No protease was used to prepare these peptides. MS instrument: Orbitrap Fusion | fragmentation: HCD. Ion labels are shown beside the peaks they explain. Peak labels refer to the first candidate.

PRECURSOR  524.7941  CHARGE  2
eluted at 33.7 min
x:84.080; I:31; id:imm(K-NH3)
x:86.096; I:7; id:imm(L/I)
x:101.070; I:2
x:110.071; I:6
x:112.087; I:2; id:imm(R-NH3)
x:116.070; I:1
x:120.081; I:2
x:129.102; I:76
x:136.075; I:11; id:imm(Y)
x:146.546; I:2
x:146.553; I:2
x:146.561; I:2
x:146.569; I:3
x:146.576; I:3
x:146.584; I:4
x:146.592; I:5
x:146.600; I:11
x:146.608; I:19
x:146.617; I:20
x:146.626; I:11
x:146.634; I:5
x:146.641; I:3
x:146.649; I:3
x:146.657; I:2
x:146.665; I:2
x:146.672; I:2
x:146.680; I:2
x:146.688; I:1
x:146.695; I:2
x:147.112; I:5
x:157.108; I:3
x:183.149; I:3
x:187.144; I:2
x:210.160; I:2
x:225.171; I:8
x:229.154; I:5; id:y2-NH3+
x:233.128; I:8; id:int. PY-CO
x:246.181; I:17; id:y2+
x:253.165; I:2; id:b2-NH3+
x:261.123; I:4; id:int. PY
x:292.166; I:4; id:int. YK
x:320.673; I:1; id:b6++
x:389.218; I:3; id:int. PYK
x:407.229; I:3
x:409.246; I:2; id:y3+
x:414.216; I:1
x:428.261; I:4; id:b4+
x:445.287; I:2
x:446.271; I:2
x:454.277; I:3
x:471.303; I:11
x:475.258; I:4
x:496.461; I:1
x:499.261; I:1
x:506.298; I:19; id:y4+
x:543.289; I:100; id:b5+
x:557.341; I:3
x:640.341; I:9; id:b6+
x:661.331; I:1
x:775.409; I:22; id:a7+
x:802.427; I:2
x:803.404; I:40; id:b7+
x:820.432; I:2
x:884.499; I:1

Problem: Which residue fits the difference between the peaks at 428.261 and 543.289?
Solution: A residue mass of 115.027, that of aspartate (D), matches the observed gap of 115.028.

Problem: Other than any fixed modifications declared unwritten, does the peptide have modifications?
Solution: No.

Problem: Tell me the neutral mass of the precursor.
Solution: Applying (m/z − 1.00728) × 2 yields 1047.574 Da.

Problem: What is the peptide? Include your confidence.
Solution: RITGDPYKV, probability 99%

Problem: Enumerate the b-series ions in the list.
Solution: b4, b5, b6 and b7.

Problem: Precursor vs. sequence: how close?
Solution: Calculation gives m/z 524.7929, hence an error of +2.2 ppm.

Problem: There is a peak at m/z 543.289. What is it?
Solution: Peak at m/z 543.289, assigned b5+: the first 5 residues (RITGD), charge 1+.